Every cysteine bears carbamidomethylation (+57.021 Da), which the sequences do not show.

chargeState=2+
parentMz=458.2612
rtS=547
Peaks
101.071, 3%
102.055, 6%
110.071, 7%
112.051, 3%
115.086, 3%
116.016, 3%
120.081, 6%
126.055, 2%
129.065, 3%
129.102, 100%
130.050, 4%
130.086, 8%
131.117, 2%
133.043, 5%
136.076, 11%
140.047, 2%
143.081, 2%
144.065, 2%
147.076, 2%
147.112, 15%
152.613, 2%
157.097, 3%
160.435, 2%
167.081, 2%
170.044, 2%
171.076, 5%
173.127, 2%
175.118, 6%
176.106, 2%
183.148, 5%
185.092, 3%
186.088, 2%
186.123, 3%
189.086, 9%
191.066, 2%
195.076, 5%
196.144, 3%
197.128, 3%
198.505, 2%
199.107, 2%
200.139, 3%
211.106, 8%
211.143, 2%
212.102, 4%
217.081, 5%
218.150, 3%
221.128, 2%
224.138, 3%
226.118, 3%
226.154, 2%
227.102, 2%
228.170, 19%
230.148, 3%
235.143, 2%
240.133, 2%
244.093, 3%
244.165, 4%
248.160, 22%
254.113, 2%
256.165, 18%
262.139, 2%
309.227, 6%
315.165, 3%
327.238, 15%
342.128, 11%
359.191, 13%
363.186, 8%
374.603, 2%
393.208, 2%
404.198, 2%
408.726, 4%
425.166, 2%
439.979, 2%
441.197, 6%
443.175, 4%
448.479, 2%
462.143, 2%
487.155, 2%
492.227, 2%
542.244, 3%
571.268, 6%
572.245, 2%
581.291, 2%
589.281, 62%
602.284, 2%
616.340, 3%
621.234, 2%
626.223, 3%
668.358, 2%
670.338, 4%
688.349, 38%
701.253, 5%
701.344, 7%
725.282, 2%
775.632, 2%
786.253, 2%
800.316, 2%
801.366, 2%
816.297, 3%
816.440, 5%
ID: VKVPEDTK - very high
Calculated monoisotopic mass: 914.5073 Da
Intensity explained: 57%
Matched peaks: 147.112 = y1, 248.160 = y2, 363.186 = y3, 492.227 = y4, 589.281 = y5, 688.349 = y6, 816.440 = y7, 408.726 = y7^2, 228.170 = b2, 327.238 = b3, 668.358 = b6, 129.102 = y1-18, 130.086 = y1-17, 230.148 = y2-18, 571.268 = y5-18, 670.338 = y6-18, 211.143 = b2-17, 309.227 = b3-18, 342.128 = PED internal, 441.197 = VPED internal, 443.175 = PEDT internal, 102.055 = immonium E

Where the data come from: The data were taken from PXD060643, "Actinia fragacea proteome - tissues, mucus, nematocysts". The sample analysed here came from Actinia fragacea. Conditions of this sample: extract: SDT buffer protein extract, trypsin digest. The proteins underwent trypsin digestion. Spectra were acquired on Q Exactive HF.